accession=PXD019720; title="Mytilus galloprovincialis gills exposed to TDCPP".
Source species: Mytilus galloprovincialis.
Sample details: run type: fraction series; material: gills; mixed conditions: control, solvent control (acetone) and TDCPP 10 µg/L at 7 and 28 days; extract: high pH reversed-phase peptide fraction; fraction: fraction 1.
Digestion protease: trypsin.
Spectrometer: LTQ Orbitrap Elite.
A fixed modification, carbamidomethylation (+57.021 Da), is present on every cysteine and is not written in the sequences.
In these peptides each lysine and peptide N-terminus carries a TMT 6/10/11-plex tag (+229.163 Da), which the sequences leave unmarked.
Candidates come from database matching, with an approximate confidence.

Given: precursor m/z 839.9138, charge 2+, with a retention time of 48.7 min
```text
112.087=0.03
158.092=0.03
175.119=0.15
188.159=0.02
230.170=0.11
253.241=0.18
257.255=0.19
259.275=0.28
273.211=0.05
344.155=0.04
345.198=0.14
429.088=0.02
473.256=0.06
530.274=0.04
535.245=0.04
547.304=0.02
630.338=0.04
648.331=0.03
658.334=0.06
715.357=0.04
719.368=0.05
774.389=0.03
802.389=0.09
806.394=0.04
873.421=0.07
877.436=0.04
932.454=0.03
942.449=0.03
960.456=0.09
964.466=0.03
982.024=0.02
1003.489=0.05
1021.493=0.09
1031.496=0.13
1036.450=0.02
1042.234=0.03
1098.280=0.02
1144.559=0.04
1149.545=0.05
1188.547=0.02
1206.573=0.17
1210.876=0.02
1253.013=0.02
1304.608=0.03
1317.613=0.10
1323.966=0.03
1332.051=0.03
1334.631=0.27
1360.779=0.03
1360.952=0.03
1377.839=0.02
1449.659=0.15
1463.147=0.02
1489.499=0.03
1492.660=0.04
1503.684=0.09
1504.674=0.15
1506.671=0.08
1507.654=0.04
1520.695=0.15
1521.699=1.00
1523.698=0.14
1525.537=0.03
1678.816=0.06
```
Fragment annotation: 1334.63 y14 | 1206.57 y13 | 175.12 y1 | 345.20 b1 | 1031.50 b9 | 230.17 whole tag | 1317.61 y14-NH3 | 1021.49 y11 | 802.39 b6 | 960.46 b8 | 873.42 b7 | 1678.82 precursor | 658.33 b4 | 473.26 b2 | 1003.49 y11-H2O | 1149.55 y12 | 719.37 y7 | 530.27 b3 | 630.34 a4 | 877.44 y9 | 715.36 b5 | 344.16 y3-NH3 | 806.39 y8 | 535.25 y5 | 158.09 y1-NH3 | 964.47 y10 | 112.09 Imm-R-NH3 | 648.33 y6 | 942.45 b8-H2O | 774.39 a6 | 1188.55 y13-H2O
Interpretation: DQGQGSASALSSGER - very high
Mods: only the fixed ones
Molecular formula: C63[13C]4H112N21[15N]O28
Monoisotopic mass: 1677.8121 Da
Error: +0.6 ppm
Explained intensity: 42%
Source protein: Glycogenin glucosyltransferase (MGAL_10B012400, A0A8B6HP07)
Neutral mass: 1677.813 Da